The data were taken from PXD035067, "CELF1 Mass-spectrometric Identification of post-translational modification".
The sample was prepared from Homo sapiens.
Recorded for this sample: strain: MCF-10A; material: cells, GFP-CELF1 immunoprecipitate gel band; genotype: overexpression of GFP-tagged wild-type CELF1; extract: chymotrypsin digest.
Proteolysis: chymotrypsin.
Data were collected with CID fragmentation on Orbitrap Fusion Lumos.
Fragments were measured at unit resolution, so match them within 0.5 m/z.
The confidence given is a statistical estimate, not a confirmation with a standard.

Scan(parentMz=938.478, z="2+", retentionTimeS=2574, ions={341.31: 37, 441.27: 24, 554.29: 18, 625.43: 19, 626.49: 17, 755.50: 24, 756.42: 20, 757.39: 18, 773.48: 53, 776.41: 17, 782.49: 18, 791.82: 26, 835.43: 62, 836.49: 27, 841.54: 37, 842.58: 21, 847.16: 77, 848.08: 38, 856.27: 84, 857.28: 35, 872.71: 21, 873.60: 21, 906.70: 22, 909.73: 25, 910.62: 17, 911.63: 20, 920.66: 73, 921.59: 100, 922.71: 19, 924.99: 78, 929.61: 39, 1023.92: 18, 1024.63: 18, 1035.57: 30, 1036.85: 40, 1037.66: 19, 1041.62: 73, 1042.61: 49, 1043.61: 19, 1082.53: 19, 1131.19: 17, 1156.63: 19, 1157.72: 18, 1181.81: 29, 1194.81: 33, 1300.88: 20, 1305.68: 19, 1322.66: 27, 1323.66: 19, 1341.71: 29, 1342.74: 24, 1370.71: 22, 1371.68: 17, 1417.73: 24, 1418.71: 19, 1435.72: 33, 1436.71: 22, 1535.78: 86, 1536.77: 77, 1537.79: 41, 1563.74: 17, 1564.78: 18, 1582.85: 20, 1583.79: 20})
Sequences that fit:
1. QVIPQFQTVDGQQLQF, probability 90%
Chemical formula: C85H130N22O26
Calculated mass: 1874.9527 Da
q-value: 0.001
Species: Homo sapiens
Measured neutral mass: 1874.941 Da
Residues the ladder does not order: Q1-I3, P4-Q7, T8-V9, G11-Q12, Q13-L14, Q15-F16
What each peak is: 835.43 -> y7, 1035.57 -> y9, 1535.78 -> y13, 341.31 -> b3, 841.54 -> b7, 1041.62 -> b9, 1156.63 -> b10, 1341.71 -> b12, 1582.85 -> b14, 1024.63 -> b9-NH3, 1564.78 -> b14-H2O, 929.61 -> precursor-H2O++, 836.49 -> y7 M+1, 842.58 -> b7 M+1, 1042.61 -> b9 M+1, 1342.74 -> b12 M+1, 1536.77 -> y13 M+1, 1583.79 -> b14 M+1